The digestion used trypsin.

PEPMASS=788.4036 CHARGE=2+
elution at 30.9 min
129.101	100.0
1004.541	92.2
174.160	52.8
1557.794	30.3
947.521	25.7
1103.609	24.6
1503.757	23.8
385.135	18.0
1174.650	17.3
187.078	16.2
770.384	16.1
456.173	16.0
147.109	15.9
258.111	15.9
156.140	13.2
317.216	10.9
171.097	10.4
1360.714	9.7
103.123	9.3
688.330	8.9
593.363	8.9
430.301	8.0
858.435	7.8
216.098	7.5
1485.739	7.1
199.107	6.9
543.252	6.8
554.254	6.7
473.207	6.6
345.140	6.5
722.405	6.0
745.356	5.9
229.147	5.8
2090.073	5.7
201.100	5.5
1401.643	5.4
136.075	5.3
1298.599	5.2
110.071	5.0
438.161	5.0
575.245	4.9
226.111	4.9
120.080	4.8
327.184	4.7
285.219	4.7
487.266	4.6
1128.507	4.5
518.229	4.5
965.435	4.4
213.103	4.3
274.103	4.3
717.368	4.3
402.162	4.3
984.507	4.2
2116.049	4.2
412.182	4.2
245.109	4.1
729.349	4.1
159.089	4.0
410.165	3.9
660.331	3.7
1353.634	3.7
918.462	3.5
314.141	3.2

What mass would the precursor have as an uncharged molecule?
From (m/z − 1.00728) × 2 we get 1574.793 Da.

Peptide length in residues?
It has 15 residues.

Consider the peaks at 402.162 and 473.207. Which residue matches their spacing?
A residue mass of 71.037, that of alanine (A), matches the observed gap of 71.045.

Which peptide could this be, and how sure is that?
- QSGEAVGPQEYIGIK | confident, 99%

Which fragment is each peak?
y1-H2O 129.101
imm Y 136.075
b2 216.098
int SGE 274.103
y3 317.216
int SGEA 345.140
b4-NH3 385.135
b4 402.162
int GPQE 412.182
y4 430.301
b5-NH3 456.173
b5 473.207
b6-H2O 554.254
y5 593.363
int PQEYIG 688.330
y6 722.405
y8 947.521
b10-H2O 965.435
y9 1004.541
y10 1103.609
b11-H2O 1128.507
y11 1174.650
b13-H2O 1298.599
y13 1360.714

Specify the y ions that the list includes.
y3, y4, y5, y6, y8, y9, y10, y11 and y13.

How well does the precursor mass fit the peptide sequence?
That is an error of -0.9 ppm, since the calculated m/z is 788.4043.

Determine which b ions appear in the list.
b2, b4 and b5.